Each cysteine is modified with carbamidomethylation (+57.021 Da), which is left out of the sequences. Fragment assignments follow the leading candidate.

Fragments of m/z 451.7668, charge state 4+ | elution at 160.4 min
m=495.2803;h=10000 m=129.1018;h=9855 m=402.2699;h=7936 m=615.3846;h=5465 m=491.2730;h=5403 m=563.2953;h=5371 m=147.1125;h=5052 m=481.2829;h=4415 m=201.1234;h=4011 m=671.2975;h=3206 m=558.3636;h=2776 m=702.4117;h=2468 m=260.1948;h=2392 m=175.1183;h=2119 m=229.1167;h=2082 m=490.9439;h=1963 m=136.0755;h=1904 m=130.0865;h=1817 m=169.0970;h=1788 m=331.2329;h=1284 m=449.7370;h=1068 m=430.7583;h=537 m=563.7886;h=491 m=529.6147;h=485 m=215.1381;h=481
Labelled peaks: y1-H2O (129.10); y1-NH3 (130.09); y1 (147.11); PA internal (169.10); IS internal (201.12); y2 (260.19); y3 (331.23); y4 (402.27); b7 2+ (430.76); b8 2+ (495.28); y6 (558.36); y7 (615.38); y8 (702.41)
Suggested sequence: RFKLFPAEISGGVAAIK 99%
PTMs: none
Intensity explained: 66%
Bond coverage: 9 of 16
Measured neutral mass: 1803.038 Da
Stretches of unproven order: R1-A7, G12-V13

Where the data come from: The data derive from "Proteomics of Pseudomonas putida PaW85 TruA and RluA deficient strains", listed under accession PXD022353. The sample is from Pseudomonas putida KT2440. Experimental condition: strain: PaW85 (KT2440 isogenic); material: whole cells; genotype: truA deletion; medium: M9 glucose + casamino acids; time: mid-log phase. Protease: trypsin. Data acquired on LTQ Orbitrap XL.